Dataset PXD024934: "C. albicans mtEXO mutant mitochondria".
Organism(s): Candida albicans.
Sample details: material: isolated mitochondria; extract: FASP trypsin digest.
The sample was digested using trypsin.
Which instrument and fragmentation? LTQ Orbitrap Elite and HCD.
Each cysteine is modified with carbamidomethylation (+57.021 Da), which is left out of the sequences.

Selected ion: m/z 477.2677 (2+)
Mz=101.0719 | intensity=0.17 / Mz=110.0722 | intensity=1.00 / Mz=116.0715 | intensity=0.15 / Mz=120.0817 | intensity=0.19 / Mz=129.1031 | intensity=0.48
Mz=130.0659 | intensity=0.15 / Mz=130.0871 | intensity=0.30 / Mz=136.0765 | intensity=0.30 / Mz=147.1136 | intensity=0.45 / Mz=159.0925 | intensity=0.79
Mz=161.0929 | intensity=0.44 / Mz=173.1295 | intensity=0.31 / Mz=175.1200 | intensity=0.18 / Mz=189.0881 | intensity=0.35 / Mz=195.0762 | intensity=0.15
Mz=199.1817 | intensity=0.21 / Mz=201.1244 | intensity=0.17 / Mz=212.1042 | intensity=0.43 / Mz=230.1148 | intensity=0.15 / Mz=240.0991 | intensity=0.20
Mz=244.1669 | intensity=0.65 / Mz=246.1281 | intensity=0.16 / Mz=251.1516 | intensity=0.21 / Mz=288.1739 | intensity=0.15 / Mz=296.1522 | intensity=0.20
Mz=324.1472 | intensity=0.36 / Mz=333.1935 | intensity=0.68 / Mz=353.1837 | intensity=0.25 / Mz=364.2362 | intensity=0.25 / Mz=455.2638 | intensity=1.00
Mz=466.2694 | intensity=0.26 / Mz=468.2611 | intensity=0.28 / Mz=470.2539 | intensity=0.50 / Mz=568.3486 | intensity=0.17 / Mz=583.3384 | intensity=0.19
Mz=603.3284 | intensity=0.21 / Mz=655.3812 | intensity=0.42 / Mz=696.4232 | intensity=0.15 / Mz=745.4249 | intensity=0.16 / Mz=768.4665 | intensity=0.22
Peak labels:
147.1136  y1
333.1935  y2
470.2539  y3
583.3384  y4
696.4232  y5
129.1031  y1-H2O
130.0871  y1-NH3
240.0991  b2-H2O
353.1837  b3-H2O
466.2694  b4-H2O
603.3284  b5-H2O
101.0719  a1
230.1148  a2
468.2611  p-H2O(2+)
251.1516  int(IH)
296.1522  int(HW-CO)
324.1472  int(HW)
364.2362  int(LIH)
110.0722  immonium H
159.0925  immonium W
Interpretation: QELIHWK (prob. 0.99)
Modified residues: none
Elemental formula: C45H68N12O11
Monoisotopic mass: 952.5131 Da
Precursor mass error: +8.2 ppm
Taxon: Candida albicans
Observed mass: 952.521 Da